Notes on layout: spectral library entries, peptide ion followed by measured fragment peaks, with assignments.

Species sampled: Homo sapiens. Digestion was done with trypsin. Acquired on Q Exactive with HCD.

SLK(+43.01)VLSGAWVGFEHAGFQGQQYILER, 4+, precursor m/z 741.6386
1) 127.087 [18%]
2) 129.103 [12%]
3) 130.066 [19%]
4) 132.082 [11%]
5) 136.077 [24%] imm Y
6) 144.114 [11%]
7) 159.093 [100%] imm W
8) 173.130 [27%] a2
9) 175.120 [30%] y1
10) 185.166 [7%]
11) 186.089 [7%] QG internal
12) 187.088 [14%]
13) 199.182 [6%]
14) 201.124 [13%] b2
15) 215.140 [6%]
16) 226.156 [7%]
17) 249.162 [7%]
18) 258.163 [10%]
19) 267.111 [7%] EH internal
20) 299.063 [9%]
21) 304.164 [16%] y2
22) 355.199 [17%] b3-NH3
23) 359.030 [6%]
24) 372.226 [39%] b3
25) 400.221 [6%] y3-NH3
26) 402.177 [6%] SGAW internal
27) 402.227 [9%] y6-H2O^2+
28) 417.248 [38%] y3
29) 443.204 [7%]
30) 471.201 [11%] GFEH internal
31) 471.296 [18%] b4
32) 514.246 [7%]
33) 530.332 [42%] y4
34) 542.234 [20%]
35) 599.261 [7%]
36) 693.397 [65%] y5
37) 708.374 [6%]
38) 746.326 [12%]
39) 756.472 [8%]
40) 773.893 [14%] y13^2+
41) 781.463 [7%] b8-H2O
42) 782.447 [10%] b8-NH3
43) 799.476 [16%] b8
44) 804.425 [9%] y6-NH3
45) 821.456 [52%] y6
46) 849.448 [8%]
47) 874.386 [10%]
48) 923.431 [10%]
49) 930.484 [6%] b25^3+
50) 931.419 [7%]
51) 931.951 [13%] y16-NH3^2+
52) 940.461 [37%] y16^2+
53) 948.431 [7%]
54) 949.531 [6%]
55) 981.485 [7%] y17-NH3^2+
56) 985.570 [6%]
57) 989.996 [14%] y17^2+
58) 990.502 [21%] y17^2+ isotope
59) 1006.534 [24%] y8
60) 1059.468 [9%]
61) 1134.594 [9%] y9
62) 1281.675 [7%] y10
63) 1338.685 [24%] y11
64) 1409.719 [17%] y12
Probability correct: 90%

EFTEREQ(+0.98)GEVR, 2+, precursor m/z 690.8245
1) 129.103 [12%]
2) 142.098 [2%]
3) 157.098 [14%]
4) 158.092 [8%] y1-NH3
5) 173.092 [3%]
6) 175.119 [44%] y1
7) 203.102 [5%]
8) 205.101 [19%]
9) 213.088 [3%]
10) 231.116 [9%]
11) 233.096 [8%]
12) 249.124 [22%] a2
13) 257.161 [8%] y2-NH3
14) 259.110 [2%] b2-H2O
15) 274.188 [100%] y2
16) 277.119 [6%] b2
17) 282.125 [3%]
18) 360.154 [7%] b3-H2O
19) 437.723 [16%] y7^2+
20) 460.258 [16%]
21) 461.208 [4%]
22) 476.248 [7%]
23) 502.243 [2%] y8^2+
24) 526.267 [9%]
25) 543.288 [7%]
26) 552.770 [4%] y9^2+
27) 571.285 [3%] y5-H2O
28) 575.313 [8%]
29) 589.294 [19%] y5
30) 617.794 [4%] y10-NH3^2+
31) 626.304 [23%] y10^2+
32) 659.809 [6%]
33) 660.802 [5%]
34) 663.310 [8%] b5
35) 668.811 [10%]
36) 672.259 [9%]
37) 673.314 [6%]
38) 674.296 [5%]
39) 681.819 [65%] parent-H2O^2+
40) 718.337 [22%] y6
41) 764.358 [5%] a6
42) 774.338 [4%] b6-H2O
43) 792.357 [11%] b6
44) 804.387 [7%]
45) 805.380 [5%]
46) 810.363 [15%]
47) 857.411 [10%] y7-NH3
48) 893.394 [5%]
49) 905.435 [9%]
50) 921.395 [10%] b7
51) 978.424 [8%] b8
52) 986.450 [9%] y8-NH3
53) 1002.451 [3%]
54) 1019.468 [9%]
55) 1079.470 [15%] a9
56) 1087.506 [14%] y9-NH3
57) 1089.453 [12%] b9-H2O
58) 1107.461 [65%] b9
59) 1130.495 [5%]
60) 1131.492 [6%]
61) 1148.513 [14%]
62) 1178.533 [7%] a10
63) 1206.528 [8%] b10
64) 1224.548 [3%]
Probability correct: 99%

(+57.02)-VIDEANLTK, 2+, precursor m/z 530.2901
1) 129.103 [100%] a1
2) 130.087 [11%] y1-NH3
3) 136.076 [5%]
4) 147.113 [13%] y1
5) 158.093 [3%]
6) 169.170 [6%]
7) 175.120 [10%]
8) 185.092 [3%]
9) 197.165 [12%]
10) 199.107 [3%]
11) 201.124 [3%]
12) 212.118 [2%]
13) 215.140 [3%] LT internal
14) 217.083 [3%] DE-CO internal
15) 227.102 [5%]
16) 228.135 [3%] NL internal
17) 242.187 [40%] a2
18) 245.077 [9%] DE internal
19) 248.161 [8%] y2
20) 257.140 [13%]
21) 260.198 [8%]
22) 270.182 [4%] b2
23) 276.167 [10%]
24) 285.135 [20%]
25) 314.136 [3%]
26) 315.130 [3%] EAN internal
27) 316.115 [6%] DEA internal
28) 324.146 [9%]
29) 356.145 [9%]
30) 361.245 [7%] y3
31) 371.230 [3%]
32) 372.169 [8%]
33) 385.210 [3%] b3
34) 430.157 [13%] DEAN internal
35) 435.708 [3%]
36) 443.187 [3%]
37) 443.249 [5%]
38) 475.288 [6%] y4
39) 493.748 [4%]
40) 494.235 [3%]
41) 498.223 [3%]
42) 515.248 [3%]
43) 520.772 [4%]
44) 521.267 [4%]
45) 543.242 [11%]
46) 546.331 [7%] y5
47) 598.259 [4%]
48) 613.322 [7%]
49) 615.339 [5%]
50) 675.369 [9%] y6
51) 676.359 [4%]
52) 702.369 [6%]
53) 703.352 [3%]
54) 727.305 [6%]
55) 728.299 [4%]
56) 754.392 [3%]
57) 755.384 [3%]
58) 772.376 [3%]
59) 773.395 [6%]
60) 782.387 [5%]
61) 790.396 [46%] y7
62) 901.453 [3%]
63) 902.456 [3%]
64) 903.479 [16%] y8
Probability correct: 85%